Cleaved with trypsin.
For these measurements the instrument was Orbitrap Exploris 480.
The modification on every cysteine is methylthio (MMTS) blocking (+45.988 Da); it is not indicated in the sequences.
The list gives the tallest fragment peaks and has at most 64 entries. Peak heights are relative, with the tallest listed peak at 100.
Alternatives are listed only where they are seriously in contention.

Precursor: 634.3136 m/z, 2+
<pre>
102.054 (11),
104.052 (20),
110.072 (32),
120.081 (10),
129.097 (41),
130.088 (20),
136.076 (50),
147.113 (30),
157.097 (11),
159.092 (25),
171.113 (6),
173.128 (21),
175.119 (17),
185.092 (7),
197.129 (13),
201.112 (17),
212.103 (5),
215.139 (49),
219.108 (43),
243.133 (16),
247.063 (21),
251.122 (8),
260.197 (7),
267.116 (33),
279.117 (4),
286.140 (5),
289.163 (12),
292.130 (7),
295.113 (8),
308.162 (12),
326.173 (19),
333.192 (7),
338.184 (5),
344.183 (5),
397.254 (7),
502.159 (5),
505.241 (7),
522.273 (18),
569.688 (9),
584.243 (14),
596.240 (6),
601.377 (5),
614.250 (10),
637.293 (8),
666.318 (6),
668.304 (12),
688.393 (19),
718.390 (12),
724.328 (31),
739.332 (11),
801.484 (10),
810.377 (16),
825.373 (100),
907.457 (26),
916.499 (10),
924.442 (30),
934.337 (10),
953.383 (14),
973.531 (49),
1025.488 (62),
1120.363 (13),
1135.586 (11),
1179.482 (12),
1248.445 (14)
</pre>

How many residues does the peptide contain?
Residue count: 11.

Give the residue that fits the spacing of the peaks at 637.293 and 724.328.
That is a gap of 87.035, so it matches serine (S) (residue mass 87.032).

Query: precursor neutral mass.
1266.613 Da, from (m/z − 1.00728) × 2.

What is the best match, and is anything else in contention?
EITVTSDFAER, 99%

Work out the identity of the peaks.
y1 175.12, y4 522.27, y5 637.29, y6 724.33, y7 825.37, y8 924.44, y9 1025.49, b2 243.13, b3 344.18, y4-NH3 505.24, b3-H2O 326.17, a1 102.05, a2 215.14, immonium F 120.08

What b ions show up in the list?
b2 and b3.

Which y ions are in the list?
y1, y4, y5, y6, y7, y8 and y9.

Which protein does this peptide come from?
Uncharacterized protein (AOXY_G36298, A0AAD8CG57, Acipenser oxyrinchus), residues 193 to 203.